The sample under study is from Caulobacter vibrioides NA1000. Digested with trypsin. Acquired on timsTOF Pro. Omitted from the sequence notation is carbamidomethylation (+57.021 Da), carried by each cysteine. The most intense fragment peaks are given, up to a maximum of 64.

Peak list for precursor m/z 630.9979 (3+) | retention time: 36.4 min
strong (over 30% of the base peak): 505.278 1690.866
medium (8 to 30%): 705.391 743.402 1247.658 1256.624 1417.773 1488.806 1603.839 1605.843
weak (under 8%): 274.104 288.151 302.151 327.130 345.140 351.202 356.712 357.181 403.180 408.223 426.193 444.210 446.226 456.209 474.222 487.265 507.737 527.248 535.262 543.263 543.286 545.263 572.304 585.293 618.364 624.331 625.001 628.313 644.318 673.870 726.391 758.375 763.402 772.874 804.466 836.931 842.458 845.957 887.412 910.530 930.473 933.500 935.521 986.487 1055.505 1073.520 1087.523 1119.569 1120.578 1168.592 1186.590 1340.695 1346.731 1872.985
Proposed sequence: SISDAAVKGEEVSIPGFGK (confidence 0.99)
Error: -0.8 ppm
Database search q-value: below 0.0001
Taxon: Caulobacter vibrioides
Ion assignments: 351.20: y3, 408.22: y4, 505.28: y5, 618.36: y6, 705.39: y7, 804.47: y8, 933.50: y9, 1119.57: y11, 1247.66: y12, 624.33: y12^2, 1346.73: y13, 673.87: y13^2, 1417.77: y14, 1488.81: y15, 1603.84: y16, 1690.87: y17, 288.15: b3, 403.18: b4, 474.22: b5, 545.26: b6, 644.32: b7, 1087.52: b11, 1186.59: b12, 836.93: y17-H2O^2, 456.21: b5-H2O, 527.25: b6-H2O, 535.26: b11-H2O^2, 1168.59: b12-H2O, 585.29: b12-NH3^2, 1256.62: b13-NH3, 628.31: b13-H2O^2, 446.23: a5, 625.00: precursor-H2O^3, 274.10: int SDA, 302.15: int PGF, 345.14: int SDAA, 444.21: int KGEE, 1120.58: y11+i